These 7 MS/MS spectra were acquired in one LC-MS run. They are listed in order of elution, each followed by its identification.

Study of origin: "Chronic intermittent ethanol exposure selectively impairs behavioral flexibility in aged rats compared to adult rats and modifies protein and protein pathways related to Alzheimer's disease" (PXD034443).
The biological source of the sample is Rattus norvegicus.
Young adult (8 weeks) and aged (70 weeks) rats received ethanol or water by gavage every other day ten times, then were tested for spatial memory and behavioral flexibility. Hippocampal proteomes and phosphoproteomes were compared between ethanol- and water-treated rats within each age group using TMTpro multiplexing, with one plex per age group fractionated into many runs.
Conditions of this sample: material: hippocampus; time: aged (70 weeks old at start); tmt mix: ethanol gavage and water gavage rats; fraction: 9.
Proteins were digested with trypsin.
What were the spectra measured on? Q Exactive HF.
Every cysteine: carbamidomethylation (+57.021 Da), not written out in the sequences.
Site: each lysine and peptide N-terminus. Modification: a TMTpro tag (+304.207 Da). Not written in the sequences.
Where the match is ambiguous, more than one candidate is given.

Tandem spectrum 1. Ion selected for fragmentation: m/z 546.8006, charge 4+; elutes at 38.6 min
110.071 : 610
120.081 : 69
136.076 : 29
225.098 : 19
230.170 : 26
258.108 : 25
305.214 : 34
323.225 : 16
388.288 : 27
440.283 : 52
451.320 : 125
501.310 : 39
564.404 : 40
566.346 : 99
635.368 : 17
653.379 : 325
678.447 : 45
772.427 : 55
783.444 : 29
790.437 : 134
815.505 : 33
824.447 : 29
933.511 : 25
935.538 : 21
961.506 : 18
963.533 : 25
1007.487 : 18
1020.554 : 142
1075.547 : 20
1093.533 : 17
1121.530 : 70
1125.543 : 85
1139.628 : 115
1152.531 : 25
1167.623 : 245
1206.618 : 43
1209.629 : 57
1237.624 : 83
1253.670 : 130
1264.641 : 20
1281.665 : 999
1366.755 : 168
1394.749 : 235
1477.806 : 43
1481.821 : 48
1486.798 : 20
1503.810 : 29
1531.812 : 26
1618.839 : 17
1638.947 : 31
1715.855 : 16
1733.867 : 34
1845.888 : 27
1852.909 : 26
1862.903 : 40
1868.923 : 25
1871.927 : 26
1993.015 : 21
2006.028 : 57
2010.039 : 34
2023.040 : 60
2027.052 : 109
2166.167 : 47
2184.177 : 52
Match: RGPQGYGFNLHSDK
Conf.: near certain
Alternative assignments: n/a
From protein: Na(+)/H(+) exchange regulatory cofactor NHE-RF2 (Nherf2, Q920G2)
Protein positions: 156-169
Observed mass: 2183.173 Da
Assignments: {"110.071": "imm H", "120.081": "imm F", "136.076": "imm Y", "225.098": "internal-HS", "305.214": "cleaved tag", "451.320": "y1", "501.310": "b2-NH3", "566.346": "y2", "635.368": "y3-H2O", "653.379": "y3", "772.427": "y4-H2O", "783.444": "b5-NH3", "790.437": "y4", "935.538": "a6", "963.533": "b6", "1020.554": "b7", "1139.628": "a8", "1167.623": "b8", "1253.670": "a9", "1264.641": "b9-NH3", "1281.665": "b9", "1366.755": "a10", "1394.749": "b10", "1503.810": "a11", "1531.812": "b11", "1618.839": "b12", "1715.855": "b13-H2O", "1733.867": "b13", "2184.177": "precursor"}

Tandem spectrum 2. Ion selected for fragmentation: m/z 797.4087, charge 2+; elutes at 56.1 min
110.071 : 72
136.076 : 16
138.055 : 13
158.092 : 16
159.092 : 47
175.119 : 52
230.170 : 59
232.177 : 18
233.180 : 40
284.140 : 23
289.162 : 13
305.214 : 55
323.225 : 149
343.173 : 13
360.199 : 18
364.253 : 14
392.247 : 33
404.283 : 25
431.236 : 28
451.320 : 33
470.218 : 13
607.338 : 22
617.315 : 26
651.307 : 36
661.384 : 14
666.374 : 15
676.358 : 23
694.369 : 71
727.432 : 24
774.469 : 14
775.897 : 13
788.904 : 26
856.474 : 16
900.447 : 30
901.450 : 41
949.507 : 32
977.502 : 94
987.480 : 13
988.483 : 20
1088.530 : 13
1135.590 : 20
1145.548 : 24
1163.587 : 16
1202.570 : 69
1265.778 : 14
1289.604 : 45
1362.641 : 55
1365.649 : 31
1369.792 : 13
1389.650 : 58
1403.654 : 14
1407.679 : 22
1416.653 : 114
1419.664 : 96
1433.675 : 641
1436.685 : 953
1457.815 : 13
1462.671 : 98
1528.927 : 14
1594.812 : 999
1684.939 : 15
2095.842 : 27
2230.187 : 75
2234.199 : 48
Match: SGGTSPWWAAGGR
Conf.: very likely
Alternative assignments: n/a
From protein: NAD(+) hydrolase SARM1 (Sarm1, D3ZUM2)
Protein positions: 36-48
Observed mass: 1592.803 Da
Assignments: {"158.092": "y1-NH3", "159.092": "imm W", "175.119": "y1", "289.162": "y3", "305.214": "cleaved tag", "343.173": "y4-NH3", "360.199": "y4", "364.253": "a1", "392.247": "b1", "431.236": "y5", "607.338": "b4", "617.315": "y6", "666.374": "a5", "676.358": "b5-H2O", "694.369": "b5", "900.447": "y8", "949.507": "a7", "977.502": "b7", "987.480": "y9", "1088.530": "y10", "1135.590": "a8", "1145.548": "y11", "1163.587": "b8", "1202.570": "y12"}

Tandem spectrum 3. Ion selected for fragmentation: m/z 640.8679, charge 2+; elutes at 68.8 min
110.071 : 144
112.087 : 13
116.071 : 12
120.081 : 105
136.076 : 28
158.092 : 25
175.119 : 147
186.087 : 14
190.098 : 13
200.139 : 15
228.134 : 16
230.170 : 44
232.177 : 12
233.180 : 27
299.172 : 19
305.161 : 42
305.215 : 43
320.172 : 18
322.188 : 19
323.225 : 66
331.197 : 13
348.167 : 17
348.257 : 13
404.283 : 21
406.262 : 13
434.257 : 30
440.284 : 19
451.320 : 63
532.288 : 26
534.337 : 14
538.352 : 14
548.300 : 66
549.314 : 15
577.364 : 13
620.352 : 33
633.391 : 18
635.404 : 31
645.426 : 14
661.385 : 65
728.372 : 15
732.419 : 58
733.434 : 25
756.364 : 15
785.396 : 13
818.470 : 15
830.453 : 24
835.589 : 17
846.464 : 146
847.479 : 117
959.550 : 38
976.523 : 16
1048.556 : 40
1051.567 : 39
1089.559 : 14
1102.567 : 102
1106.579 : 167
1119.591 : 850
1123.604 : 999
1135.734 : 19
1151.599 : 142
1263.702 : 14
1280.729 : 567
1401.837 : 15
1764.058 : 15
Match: ENLANIFR
Conf.: near certain
Alternative assignments: n/a
From protein: Lipopolysaccharide-responsive and beige-like anchor protein (Lrba, A0A0G2JYR4)
Protein positions: 930-937
Observed mass: 1279.721 Da
Assignments: {"112.087": "imm R-NH3", "120.081": "imm F", "158.092": "y1-NH3", "175.119": "y1", "299.172": "internal-NLA", "305.161": "y2-NH3", "305.215": "cleaved tag", "322.188": "y2", "406.262": "a1", "434.257": "b1", "532.288": "y4-NH3", "548.300": "b2", "549.314": "y4", "620.352": "y5", "633.391": "a3", "661.385": "b3", "732.419": "b4", "733.434": "y6", "818.470": "a5", "830.453": "y7-NH3", "846.464": "b5", "847.479": "y7", "959.550": "b6", "1280.729": "precursor"}

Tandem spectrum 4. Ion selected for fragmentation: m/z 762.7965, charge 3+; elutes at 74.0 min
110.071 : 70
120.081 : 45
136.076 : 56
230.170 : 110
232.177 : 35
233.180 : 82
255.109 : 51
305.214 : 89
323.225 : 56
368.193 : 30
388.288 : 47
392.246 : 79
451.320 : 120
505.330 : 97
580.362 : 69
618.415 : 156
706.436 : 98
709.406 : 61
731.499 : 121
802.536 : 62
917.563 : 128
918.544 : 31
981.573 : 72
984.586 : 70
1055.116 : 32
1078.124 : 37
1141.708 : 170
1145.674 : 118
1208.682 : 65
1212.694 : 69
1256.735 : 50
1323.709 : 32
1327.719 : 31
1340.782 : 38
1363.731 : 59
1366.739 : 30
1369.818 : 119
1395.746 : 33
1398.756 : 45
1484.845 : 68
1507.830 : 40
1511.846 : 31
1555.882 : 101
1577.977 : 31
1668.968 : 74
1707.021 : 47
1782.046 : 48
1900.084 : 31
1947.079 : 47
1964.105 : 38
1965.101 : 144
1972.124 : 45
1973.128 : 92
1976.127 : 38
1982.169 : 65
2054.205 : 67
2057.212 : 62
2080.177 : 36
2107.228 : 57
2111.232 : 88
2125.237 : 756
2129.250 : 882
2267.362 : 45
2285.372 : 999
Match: SLLLADLDKEEK
Conf.: near certain
Alternative assignments: n/a
From protein: Adenomatous polyposis coli protein (Apc, P70478)
Protein positions: 140-151
Observed mass: 2285.368 Da
Assignments: {"305.214": "cleaved tag", "392.246": "b1", "451.320": "y1", "505.330": "b2", "580.362": "y2", "618.415": "b3", "709.406": "y3", "731.499": "b4", "802.536": "b5", "917.563": "b6", "1141.708": "y4", "1145.674": "b8", "1256.735": "y5", "1369.818": "y6", "1484.845": "y7", "1555.882": "y8", "1577.977": "b9", "1668.968": "y9", "1707.021": "b10", "1782.046": "y10"}

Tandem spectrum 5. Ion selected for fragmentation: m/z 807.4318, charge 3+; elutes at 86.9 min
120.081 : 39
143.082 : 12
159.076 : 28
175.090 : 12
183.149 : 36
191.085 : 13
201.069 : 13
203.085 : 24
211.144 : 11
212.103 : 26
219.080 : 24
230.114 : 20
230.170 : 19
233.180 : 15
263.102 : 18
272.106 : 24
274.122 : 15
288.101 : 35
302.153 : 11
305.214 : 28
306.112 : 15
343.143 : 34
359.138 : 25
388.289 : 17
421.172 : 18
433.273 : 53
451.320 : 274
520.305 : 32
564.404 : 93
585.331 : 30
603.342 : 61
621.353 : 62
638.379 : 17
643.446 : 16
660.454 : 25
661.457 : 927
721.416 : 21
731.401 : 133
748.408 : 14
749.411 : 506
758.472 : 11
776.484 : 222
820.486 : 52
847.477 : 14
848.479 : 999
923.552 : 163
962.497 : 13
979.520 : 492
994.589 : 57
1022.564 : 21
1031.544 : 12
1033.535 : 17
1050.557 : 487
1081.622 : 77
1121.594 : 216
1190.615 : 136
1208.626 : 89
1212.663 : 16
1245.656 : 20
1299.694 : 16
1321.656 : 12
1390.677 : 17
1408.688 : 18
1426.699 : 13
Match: QSTQVMAASMSAFDPLK
Conf.: near certain
Alternative assignments: n/a
From protein: RCG52996, isoform CRA_a (Tfg, Q6AYR1)
Protein positions: 157-173
Observed mass: 2419.274 Da
Assignments: {"120.081": "imm F", "143.082": "internal-AA", "159.076": "internal-AS", "175.090": "internal-MA-CO", "183.149": "internal-PL-CO", "191.085": "internal-SM-CO", "201.069": "internal-SM-H2O", "203.085": "internal-MA", "211.144": "internal-PL", "212.103": "internal-TQ-H2O", "219.080": "internal-SM", "230.114": "internal-TQ", "263.102": "internal-FD", "274.122": "internal-MAA", "288.101": "internal-SMS-H2O", "302.153": "internal-VMA", "305.214": "cleaved tag", "306.112": "internal-SMS", "421.172": "internal-SAFD", "433.273": "b1", "451.320": "y1", "520.305": "b2", "564.404": "y2", "603.342": "b3-H2O", "621.353": "b3", "643.446": "y3-H2O", "661.457": "y3", "721.416": "a4", "731.401": "b4-H2O", "749.411": "b4", "758.472": "y4-H2O", "776.484": "y4", "820.486": "a5", "848.479": "b5", "923.552": "y5", "962.497": "b6-NH3", "979.520": "b6", "994.589": "y6", "1022.564": "a7", "1033.535": "b7-NH3", "1050.557": "b7", "1081.622": "y7", "1121.594": "b8", "1190.615": "b9-H2O", "1208.626": "b9", "1212.663": "y8", "1299.694": "y9", "1321.656": "b10-H2O", "1408.688": "b11-H2O", "1426.699": "b11"}

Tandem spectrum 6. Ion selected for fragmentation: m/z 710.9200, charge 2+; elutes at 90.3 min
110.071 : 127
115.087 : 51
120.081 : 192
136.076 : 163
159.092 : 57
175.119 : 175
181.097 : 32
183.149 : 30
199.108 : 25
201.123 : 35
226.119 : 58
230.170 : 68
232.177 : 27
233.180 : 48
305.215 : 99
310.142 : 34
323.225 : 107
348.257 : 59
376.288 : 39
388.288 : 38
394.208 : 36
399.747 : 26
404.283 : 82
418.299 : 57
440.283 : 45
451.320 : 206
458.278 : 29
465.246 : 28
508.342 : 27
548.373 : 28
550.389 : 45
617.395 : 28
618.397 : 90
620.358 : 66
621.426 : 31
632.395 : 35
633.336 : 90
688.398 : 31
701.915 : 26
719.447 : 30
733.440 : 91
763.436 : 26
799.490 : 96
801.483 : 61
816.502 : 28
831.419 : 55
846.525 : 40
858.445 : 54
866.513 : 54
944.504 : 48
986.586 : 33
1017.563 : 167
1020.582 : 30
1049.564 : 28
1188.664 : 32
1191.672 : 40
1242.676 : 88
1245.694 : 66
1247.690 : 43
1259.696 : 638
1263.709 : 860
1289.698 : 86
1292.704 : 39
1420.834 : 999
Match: VSEILSALER
Conf.: very likely
Alternative assignments: n/a
Observed mass: 1419.825 Da
Assignments: {"175.119": "y1", "305.215": "cleaved tag", "376.288": "a1", "404.283": "b1", "620.358": "b3", "688.398": "y6", "701.915": "precursor-H2O 2+", "733.440": "b4", "801.483": "y7", "846.525": "b5", "986.586": "b7-H2O", "1017.563": "y9", "1420.834": "precursor"}

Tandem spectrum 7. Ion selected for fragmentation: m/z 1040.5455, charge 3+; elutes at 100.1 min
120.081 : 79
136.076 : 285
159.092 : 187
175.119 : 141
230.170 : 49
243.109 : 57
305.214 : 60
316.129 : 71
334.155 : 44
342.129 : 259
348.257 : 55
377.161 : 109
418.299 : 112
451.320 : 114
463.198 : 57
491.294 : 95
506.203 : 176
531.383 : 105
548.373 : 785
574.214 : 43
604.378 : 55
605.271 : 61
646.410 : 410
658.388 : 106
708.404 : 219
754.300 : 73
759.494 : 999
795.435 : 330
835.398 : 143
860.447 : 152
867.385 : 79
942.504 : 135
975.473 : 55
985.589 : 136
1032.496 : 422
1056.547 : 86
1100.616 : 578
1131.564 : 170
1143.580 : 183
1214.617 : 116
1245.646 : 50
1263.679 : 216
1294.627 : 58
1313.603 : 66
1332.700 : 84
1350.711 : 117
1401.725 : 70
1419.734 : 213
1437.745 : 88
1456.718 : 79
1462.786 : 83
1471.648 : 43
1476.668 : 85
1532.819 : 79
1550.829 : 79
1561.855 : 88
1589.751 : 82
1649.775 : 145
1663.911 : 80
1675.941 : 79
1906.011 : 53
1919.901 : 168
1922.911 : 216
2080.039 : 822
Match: LIDLPEDYSSLINQASNFSCPK
Conf.: near certain
Alternative assignments: n/a
Observed mass: 3118.615 Da
Assignments: {"120.081": "imm F", "136.076": "imm Y", "243.109": "internal-NQ", "305.214": "cleaved tag", "342.129": "internal-PED", "418.299": "b1", "451.320": "y1", "531.383": "b2", "548.373": "y2", "646.410": "b3", "708.404": "y3", "759.494": "b4", "795.435": "y4", "942.504": "y5", "985.589": "b6", "1056.547": "y6", "1100.616": "b7", "1143.580": "y7", "1214.617": "y8", "1263.679": "b8", "1332.700": "b9-H2O", "1350.711": "b9", "1419.734": "b10-H2O", "1437.745": "b10", "1456.718": "y10", "1532.819": "b11-H2O", "1550.829": "b11", "1663.911": "b12", "1906.011": "b14"}